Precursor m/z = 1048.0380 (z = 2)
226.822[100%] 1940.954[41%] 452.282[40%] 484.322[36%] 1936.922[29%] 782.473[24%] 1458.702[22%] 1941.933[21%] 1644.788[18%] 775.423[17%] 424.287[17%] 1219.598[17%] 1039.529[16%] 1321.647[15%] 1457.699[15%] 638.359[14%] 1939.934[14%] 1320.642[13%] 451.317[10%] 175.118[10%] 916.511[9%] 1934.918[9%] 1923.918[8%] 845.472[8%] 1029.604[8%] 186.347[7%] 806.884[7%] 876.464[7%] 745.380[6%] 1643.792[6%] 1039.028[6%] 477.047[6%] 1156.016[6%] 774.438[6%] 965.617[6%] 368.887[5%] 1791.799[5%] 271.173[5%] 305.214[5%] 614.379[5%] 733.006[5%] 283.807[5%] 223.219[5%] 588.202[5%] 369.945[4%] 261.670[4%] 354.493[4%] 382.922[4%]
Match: [TMTpro]-FWHTGNGYTNEPVLR
Probability: 0.90
Mass error: +0.3 ppm | Intensity explained: 40% | Bonds covered: 6 of 14 | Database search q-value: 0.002 | Neutral mass: 2094.061 Da | Order not fixed by the main ion series: G5-E11, P12-L14
Matched peaks: 175.12 is y1+, 271.17 is y2-NH3+, 305.21 is cleaved tag, 424.29 is a1+, 452.28 is b1+, 484.32 is y4+, 638.36 is b2+, 775.42 is b3+, 876.46 is b4+, 1039.03 is precursor-H2O++, 1039.53 is precursor-NH3++, 1219.60 is y11+, 1320.64 is y12+, 1321.65 is y12+ M+1, 1457.70 is y13+, 1458.70 is y13+ M+1, 1643.79 is y14+
Probably co-isolated: [TMTpro]-NGALNAAIVGQPAYK[TMTpro], charge 2, m/z 1048.11; its peaks: 451.32 is y1+, 614.38 is y2+, 774.44 is b5+, 782.47 is y4+, 845.47 is b6+, 916.51 is b7+

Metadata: Proteolysis was carried out with trypsin. Acquisition instrument: Orbitrap Fusion Lumos.